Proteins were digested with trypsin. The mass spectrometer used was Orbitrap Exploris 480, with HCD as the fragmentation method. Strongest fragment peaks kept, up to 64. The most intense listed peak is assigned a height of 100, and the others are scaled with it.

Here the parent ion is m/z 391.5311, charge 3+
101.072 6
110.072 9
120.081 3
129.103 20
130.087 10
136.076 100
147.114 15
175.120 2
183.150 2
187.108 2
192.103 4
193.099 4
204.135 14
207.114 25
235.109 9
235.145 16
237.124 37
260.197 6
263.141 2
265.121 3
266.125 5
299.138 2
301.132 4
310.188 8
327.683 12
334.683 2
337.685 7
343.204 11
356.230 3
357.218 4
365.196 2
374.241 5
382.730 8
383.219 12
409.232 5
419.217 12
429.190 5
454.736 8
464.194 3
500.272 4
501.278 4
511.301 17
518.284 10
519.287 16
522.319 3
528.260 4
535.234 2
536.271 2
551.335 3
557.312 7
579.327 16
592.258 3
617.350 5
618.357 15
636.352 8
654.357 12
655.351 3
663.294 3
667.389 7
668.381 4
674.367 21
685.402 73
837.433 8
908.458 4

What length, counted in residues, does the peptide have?
9 residues in total.

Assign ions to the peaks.
147.11 y1; 374.24 y3; 511.30 y4; 674.37 y5; 337.69 y5^2+; 837.43 y6; 419.22 y6^2+; 908.46 y7; 454.74 y7^2+; 536.27 y8^2+; 265.12 b2; 129.10 y1-H2O; 130.09 y1-NH3; 356.23 y3-H2O; 357.22 y3-NH3; 237.12 a2; 365.20 int(HQV); 429.19 int(YHQ); 464.19 int(YYH); 528.26 int(YHQV); 535.23 int(AYYH); 592.26 int(YYHQ); 101.07 Q immonium; 110.07 H immonium; 136.08 Y immonium

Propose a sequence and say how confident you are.
#1 TYAYYHQVK (confidence 99%)

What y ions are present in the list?
y1, y3, y4, y5, y6, y7 and y8.

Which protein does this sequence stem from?
High molecular weight rubredoxin (GFC01_00965, A0A6N7ING5, Desulfofundulus thermobenzoicus), residues 146 to 154; it is shared, with other genes numbering 1.

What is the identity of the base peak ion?
At m/z 136.076 the ion is Y immonium, which denotes the immonium ion of tyrosine.

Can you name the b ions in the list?
b2.